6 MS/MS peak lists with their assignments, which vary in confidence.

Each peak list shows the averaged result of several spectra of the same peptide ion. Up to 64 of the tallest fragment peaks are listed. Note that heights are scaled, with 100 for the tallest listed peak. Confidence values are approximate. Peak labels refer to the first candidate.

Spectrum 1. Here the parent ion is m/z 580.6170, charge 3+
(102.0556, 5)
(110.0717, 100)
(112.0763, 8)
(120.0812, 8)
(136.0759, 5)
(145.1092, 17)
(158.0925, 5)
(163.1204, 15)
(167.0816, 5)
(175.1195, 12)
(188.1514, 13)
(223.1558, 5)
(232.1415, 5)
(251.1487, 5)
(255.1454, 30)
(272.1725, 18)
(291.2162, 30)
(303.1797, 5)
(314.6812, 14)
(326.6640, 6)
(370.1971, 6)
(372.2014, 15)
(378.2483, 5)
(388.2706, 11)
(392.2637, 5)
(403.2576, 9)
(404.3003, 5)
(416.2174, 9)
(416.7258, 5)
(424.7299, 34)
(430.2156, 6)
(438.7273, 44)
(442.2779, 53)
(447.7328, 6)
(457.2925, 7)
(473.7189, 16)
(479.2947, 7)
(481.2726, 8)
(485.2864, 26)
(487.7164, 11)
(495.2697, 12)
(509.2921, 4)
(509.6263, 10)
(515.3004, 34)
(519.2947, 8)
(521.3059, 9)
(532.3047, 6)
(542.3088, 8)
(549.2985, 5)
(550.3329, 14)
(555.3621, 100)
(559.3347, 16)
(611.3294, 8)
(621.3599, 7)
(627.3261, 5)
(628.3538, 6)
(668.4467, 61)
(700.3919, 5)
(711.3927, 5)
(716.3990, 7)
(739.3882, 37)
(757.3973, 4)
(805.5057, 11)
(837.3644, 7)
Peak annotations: 175.1195 (y1) | 272.1725 (y2) | 442.2779 (y4) | 555.3621 (y5) | 668.4467 (y6) | 805.5057 (y7) | 403.2576 (y7++) | 232.1415 (b1) | 303.1797 (b2) | 158.0925 (y1-NH3) | 255.1454 (y2-NH3) | 627.3261 (y11-NH3++) | 372.2014 (b3-H3PO4) | 485.2864 (b4-H3PO4) | 542.3088 (b5-H3PO4) | 837.3644 (b7-H3PO4) | 487.7164 (b8-H3PO4++) | 223.1558 (internal HL-CO) | 251.1487 (internal HL) | 110.0717 (immonium H) | 145.1092 (intact tag)
Suggested sequence: (+144.10)-SAS(+79.97)LGS(+79.97)QHLLGLPR, high
Elemental formula: C66[13C]3H120N21[15N]O26P2
Bond coverage: 8 of 13

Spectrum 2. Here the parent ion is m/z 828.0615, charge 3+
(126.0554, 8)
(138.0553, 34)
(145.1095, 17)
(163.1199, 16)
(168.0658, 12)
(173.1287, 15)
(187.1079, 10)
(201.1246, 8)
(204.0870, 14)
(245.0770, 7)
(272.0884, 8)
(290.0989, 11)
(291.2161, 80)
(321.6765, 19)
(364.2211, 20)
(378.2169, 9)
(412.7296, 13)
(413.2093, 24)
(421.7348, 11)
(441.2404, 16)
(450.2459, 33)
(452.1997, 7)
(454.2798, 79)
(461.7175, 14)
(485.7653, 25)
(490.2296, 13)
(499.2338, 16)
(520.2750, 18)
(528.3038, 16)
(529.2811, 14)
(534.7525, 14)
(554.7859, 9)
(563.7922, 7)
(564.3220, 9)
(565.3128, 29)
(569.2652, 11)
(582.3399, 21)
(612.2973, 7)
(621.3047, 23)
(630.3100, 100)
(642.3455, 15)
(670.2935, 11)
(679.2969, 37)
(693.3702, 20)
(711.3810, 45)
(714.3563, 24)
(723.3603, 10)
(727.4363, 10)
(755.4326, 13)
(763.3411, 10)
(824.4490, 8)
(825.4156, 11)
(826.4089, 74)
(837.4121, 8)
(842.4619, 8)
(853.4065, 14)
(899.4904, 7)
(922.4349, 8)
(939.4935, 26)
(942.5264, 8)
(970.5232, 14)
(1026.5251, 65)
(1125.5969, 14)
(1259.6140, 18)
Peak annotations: 291.2161 (y1) | 454.2798 (y2) | 582.3399 (y3) | 711.3810 (y4) | 826.4089 (y5) | 939.4935 (y6) | 1026.5251 (y7) | 1125.5969 (y8) | 853.4065 (b6) | 499.2338 (b8++) | 534.7525 (b9++) | 679.2969 (b12++) | 564.3220 (y3-H2O) | 565.3128 (y3-NH3) | 693.3702 (y4-H2O) | 554.7859 (y8-NH3++) | 612.2973 (y9-NH3++) | 528.3038 (b4-H3PO4) | 642.3455 (b5-H3PO4) | 321.6765 (b5-H3PO4++) | 755.4326 (b6-H3PO4) | 378.2169 (b6-H3PO4++) | 842.4619 (b7-H3PO4) | 922.4349 (b7-H2O) | 421.7348 (b7-H3PO4++) | 461.7175 (b7-H2O++) | 899.4904 (b8-H3PO4) | 450.2459 (b8-H3PO4++) | 490.2296 (b8-H2O++) | 970.5232 (b9-H3PO4) | 485.7653 (b9-H3PO4++) | 529.2811 (b10-H3PO4++) | 569.2652 (b10-H2O++) | 1259.6140 (b12-H3PO4) | 630.3100 (b12-H3PO4++) | 670.2935 (b12-H2O++) | 723.3603 (b14-H3PO4++) | 763.3411 (b14-H2O++) | 837.4121 (b16-H3PO4++) | 825.4156 (a6) | 173.1287 (internal IS-CO) | 187.1079 (internal VS) | 201.1246 (internal IS) | 245.0770 (internal DE) | 272.0884 (internal SSD-H2O) | 290.0989 (internal SSD) | 145.1095 (intact tag)
Suggested sequence: (+144.10)-RTGS(+79.97)NISGASSDVSLDEQYK(+144.10), medium; or (+144.10)-RT(+79.97)GSNISGASSDVSLDEQYK(+144.10), very low
Positional isomers that this scan does not fully resolve.

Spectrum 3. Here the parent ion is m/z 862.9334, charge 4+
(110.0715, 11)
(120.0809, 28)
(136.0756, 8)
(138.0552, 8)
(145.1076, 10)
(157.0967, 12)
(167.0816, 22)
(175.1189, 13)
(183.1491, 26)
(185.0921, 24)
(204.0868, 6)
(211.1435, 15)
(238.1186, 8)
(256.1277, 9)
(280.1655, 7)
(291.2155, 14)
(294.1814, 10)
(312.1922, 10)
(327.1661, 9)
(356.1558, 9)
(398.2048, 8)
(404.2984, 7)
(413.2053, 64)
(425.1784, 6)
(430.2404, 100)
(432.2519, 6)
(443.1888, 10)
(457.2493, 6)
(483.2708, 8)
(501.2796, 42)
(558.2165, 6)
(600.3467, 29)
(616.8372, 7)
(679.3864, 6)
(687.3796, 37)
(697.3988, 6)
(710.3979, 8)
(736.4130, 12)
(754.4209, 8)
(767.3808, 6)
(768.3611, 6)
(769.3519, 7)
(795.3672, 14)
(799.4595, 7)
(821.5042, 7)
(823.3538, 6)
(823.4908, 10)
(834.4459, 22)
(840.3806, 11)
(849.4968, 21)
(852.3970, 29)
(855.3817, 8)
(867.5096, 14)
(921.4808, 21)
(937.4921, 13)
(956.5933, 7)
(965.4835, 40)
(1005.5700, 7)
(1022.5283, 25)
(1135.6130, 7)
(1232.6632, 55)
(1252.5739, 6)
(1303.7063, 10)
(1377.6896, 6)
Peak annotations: 175.1189 (y1) | 430.2404 (y4) | 600.3467 (y6) | 687.3796 (y7) | 834.4459 (y8) | 921.4808 (y9) | 1022.5283 (y10) | 1135.6130 (y11) | 1232.6632 (y12) | 616.8372 (y12++) | 1303.7063 (y13) | 852.3970 (b7) | 965.4835 (b8) | 1377.6896 (b12) | 501.2796 (b4-H3PO4) | 697.3988 (b6-H3PO4) | 754.4209 (b7-H3PO4) | 867.5096 (b8-H3PO4) | 937.4921 (a8) | 157.0967 (internal VG) | 167.0816 (internal PS-H2O) | 183.1491 (internal LP-CO) | 185.0921 (internal PS) | 211.1435 (internal LP) | 238.1186 (internal PSA-H2O) | 256.1277 (internal PSA) | 294.1814 (internal PLT-H2O) | 312.1922 (internal PLT) | 327.1661 (internal PSAA) | 356.1558 (internal PSGN) | 398.2048 (internal PSAAA) | 413.2053 (internal PSID) | 443.1888 (internal PSGNS) | 120.0809 (immonium F) | 145.1076 (intact tag)
Suggested sequence: (+144.10)-VSTS(+79.97)PVGLPSIDPSGNSPSAAAPLTSFSGIPGTR, fairly high
Elemental formula: C144[13C]3H239N39[15N]O53P
Bond coverage: 13 of 33

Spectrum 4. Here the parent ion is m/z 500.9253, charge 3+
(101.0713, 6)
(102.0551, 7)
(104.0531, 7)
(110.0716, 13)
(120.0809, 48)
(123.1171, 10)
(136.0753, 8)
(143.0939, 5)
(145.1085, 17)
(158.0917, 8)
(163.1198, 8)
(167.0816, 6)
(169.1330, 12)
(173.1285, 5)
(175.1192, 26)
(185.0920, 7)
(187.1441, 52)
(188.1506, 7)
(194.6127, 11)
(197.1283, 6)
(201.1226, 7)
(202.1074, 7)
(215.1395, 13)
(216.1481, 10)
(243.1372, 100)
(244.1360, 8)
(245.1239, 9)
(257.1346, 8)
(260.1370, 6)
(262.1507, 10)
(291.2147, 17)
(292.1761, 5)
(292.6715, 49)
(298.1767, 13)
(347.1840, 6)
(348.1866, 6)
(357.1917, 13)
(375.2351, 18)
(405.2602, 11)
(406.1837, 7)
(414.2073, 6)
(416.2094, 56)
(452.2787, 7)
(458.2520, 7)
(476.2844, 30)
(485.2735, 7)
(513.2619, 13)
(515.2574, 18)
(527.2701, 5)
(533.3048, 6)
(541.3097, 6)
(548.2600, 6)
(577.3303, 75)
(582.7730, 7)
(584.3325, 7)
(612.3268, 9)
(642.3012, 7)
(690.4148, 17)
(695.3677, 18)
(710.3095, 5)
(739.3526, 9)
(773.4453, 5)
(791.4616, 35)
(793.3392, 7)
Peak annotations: 175.1192 (y1) | 262.1507 (y2) | 375.2351 (y3) | 476.2844 (y4) | 577.3303 (y5) | 690.4148 (y6) | 791.4616 (y7) | 216.1481 (b1) | 347.1840 (b2) | 710.3095 (b5) | 158.0917 (y1-NH3) | 244.1360 (y2-H2O) | 245.1239 (y2-NH3) | 773.4453 (y7-H2O) | 416.2094 (b3-H3PO4) | 513.2619 (b4-H3PO4) | 612.3268 (b5-H3PO4) | 793.3392 (b6-H2O) | 188.1506 (a1) | 298.1767 (internal PVT) | 104.0531 (immonium M) | 145.1085 (intact tag)
Suggested sequence: (+144.10)-AMS(+79.97)PVTITTISR, high
Elemental formula: C58[13C]3H110N16[15N]O22PS
Bond coverage: 9 of 11

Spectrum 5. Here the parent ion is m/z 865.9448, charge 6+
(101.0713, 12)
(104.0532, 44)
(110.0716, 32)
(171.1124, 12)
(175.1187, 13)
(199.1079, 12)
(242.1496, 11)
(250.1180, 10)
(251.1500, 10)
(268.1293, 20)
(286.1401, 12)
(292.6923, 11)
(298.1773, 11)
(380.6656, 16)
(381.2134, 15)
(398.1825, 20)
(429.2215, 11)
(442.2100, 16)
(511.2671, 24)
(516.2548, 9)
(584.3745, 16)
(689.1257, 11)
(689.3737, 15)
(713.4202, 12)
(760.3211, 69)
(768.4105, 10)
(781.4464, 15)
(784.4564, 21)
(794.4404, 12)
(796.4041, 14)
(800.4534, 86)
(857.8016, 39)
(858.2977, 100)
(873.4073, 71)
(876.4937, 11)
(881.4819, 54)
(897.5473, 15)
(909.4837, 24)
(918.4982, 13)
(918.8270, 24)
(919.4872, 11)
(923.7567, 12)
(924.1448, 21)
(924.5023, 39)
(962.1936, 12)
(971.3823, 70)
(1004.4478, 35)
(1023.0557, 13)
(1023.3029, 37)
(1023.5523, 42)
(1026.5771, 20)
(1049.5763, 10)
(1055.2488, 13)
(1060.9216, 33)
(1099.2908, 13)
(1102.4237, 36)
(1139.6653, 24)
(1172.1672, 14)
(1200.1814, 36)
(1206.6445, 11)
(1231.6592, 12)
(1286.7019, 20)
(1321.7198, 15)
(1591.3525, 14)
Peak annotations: 175.1187 (y1) | 584.3745 (y3) | 292.6923 (y3++) | 713.4202 (y4) | 784.4564 (y5) | 897.5473 (y6) | 1026.5771 (y7) | 1139.6653 (y8) | 781.4464 (y18+++) | 1200.1814 (y19++) | 800.4534 (y19+++) | 857.8016 (y21+++) | 1321.7198 (y22++) | 881.4819 (y22+++) | 1060.9216 (y27+++) | 858.2977 (b7) | 971.3823 (b8) | 1102.4237 (b9) | 429.2215 (b4-H3PO4) | 516.2548 (b5-H3PO4) | 760.3211 (b7-H3PO4) | 873.4073 (b8-H3PO4) | 1004.4478 (b9-H3PO4) | 171.1124 (internal PT-CO) | 199.1079 (internal PT) | 242.1496 (internal LQ) | 251.1500 (internal HL) | 268.1293 (internal PTS-H2O) | 286.1401 (internal PTS) | 298.1773 (internal SLP) | 398.1825 (internal PYH) | 511.2671 (internal LPYH) | 101.0713 (immonium Q) | 104.0532 (immonium M) | 110.0716 (immonium H)
Suggested sequence: (+144.10)-ASGS(+79.97)SEDLMPTSLPYHLPSILQAGDGPPQIRPYHTIIEIAEHK(+144.10)R, low; or (+144.10)-AS(+79.97)GSSEDLMPTSLPYHLPSILQAGDGPPQIRPYHTIIEIAEHK(+144.10)R, very low; or (+144.10)-ASGSS(+79.97)EDLMPTSLPYHLPSILQAGDGPPQIRPYHTIIEIAEHK(+144.10)R, very low
Positional isomers that this scan does not fully resolve.

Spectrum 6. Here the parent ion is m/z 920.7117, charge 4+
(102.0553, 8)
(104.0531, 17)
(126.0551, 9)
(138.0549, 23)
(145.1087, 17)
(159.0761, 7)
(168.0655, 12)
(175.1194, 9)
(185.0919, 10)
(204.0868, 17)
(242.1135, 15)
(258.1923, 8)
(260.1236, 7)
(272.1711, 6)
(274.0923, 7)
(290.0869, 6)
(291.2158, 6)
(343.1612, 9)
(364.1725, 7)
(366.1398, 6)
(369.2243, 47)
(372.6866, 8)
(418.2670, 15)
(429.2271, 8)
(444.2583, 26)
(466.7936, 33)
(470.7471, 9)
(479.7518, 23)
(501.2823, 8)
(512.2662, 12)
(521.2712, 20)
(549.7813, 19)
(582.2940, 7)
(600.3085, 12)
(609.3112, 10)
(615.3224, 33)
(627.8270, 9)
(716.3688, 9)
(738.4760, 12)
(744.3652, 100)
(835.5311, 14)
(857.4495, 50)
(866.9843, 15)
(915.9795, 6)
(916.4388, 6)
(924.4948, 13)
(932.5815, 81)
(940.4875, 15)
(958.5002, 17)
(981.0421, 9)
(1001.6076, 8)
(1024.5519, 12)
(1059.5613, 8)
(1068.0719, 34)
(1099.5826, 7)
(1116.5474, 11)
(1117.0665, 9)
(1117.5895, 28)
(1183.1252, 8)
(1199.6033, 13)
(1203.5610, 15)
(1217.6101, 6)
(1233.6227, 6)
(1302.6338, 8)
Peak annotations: 175.1194 (y1) | 272.1711 (y2) | 369.2243 (y3) | 738.4760 (y5) | 835.5311 (y6) | 418.2670 (y6++) | 932.5815 (y7) | 466.7936 (y7++) | 1099.5826 (y8) | 915.9795 (y13++) | 1117.0665 (y17++) | 258.1923 (b1) | 444.2583 (b3) | 501.2823 (b4) | 615.3224 (b5) | 744.3652 (b6) | 857.4495 (b7) | 958.5002 (b8) | 1059.5613 (b9) | 1217.6101 (b11) | 1233.6227 (b21++) | 1001.6076 (y8-H3PO4) | 866.9843 (y13-H3PO4++) | 924.4948 (y14-H3PO4++) | 981.0421 (y15-H3PO4++) | 1024.5519 (y16-H3PO4++) | 1068.0719 (y17-H3PO4++) | 1183.1252 (y19-H3PO4++) | 1302.6338 (y21-NH3++) | 940.4875 (b8-H2O) | 1199.6033 (b11-H2O) | 716.3688 (a6) | 159.0761 (internal TG) | 242.1135 (internal TTG-H2O) | 260.1236 (internal TTG) | 102.0553 (immonium E) | 104.0531 (immonium M) | 145.1087 (intact tag)
Suggested sequence: (+144.10)-IADGNEITTGTMVSSIDSEK(+144.10)QDS(+79.97)PPPK(+144.10)PPR, high
Elemental formula: C145[13C]9H256N40[15N]3O56PS
Bond coverage: 19 of 29

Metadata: The sample derives from Mus musculus. Fragmentation by HCD.